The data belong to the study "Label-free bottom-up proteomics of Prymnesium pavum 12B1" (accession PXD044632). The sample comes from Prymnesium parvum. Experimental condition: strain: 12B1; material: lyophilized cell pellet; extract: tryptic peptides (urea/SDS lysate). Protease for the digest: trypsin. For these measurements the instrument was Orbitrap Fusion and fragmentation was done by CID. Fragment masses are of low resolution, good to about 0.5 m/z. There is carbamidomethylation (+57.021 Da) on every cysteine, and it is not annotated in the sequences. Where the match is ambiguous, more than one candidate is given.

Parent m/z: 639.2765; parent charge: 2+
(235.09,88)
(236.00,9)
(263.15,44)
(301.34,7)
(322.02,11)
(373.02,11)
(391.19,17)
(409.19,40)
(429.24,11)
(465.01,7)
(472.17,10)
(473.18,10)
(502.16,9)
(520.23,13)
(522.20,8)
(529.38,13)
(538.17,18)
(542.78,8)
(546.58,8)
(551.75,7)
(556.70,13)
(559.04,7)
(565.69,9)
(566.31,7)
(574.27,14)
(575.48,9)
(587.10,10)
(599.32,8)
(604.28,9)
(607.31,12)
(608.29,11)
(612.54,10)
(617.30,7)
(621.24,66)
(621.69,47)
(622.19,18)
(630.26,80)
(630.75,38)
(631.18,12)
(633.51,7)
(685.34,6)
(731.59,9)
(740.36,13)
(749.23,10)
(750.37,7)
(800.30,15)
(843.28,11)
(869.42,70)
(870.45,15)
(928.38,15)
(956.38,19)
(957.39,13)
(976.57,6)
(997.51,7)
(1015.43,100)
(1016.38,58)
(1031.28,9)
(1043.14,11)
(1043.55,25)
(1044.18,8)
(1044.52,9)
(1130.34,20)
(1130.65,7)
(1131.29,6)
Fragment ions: 235.09 y2, 322.02 y3, 409.19 y4, 538.17 y5, 685.34 y6, 800.30 y7, 928.38 y8, 1015.43 y9, 263.15 b2, 740.36 b6, 869.42 b7, 956.38 b8, 1043.55 b9, 522.20 b9(2+), 1130.65 b10, 391.19 y4-H2O, 520.23 y5-H2O, 997.51 y9-H2O, 630.26 prec-H2O(2+), 870.45 b7 M+1, 957.39 b8 M+1, 1016.38 y9 M+1
Best candidate: YVSKDFESSSE
ID confidence: confident, 99%
Close rivals: none found
Formula: C55H80N12O23; Error: -5.9 ppm; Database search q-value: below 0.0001; Source protein: ABC1 atypical kinase-like domain-containing protein (AB1Y20_015845, A0AB34JZP6); Order not fixed by the main ion series: Y1-V2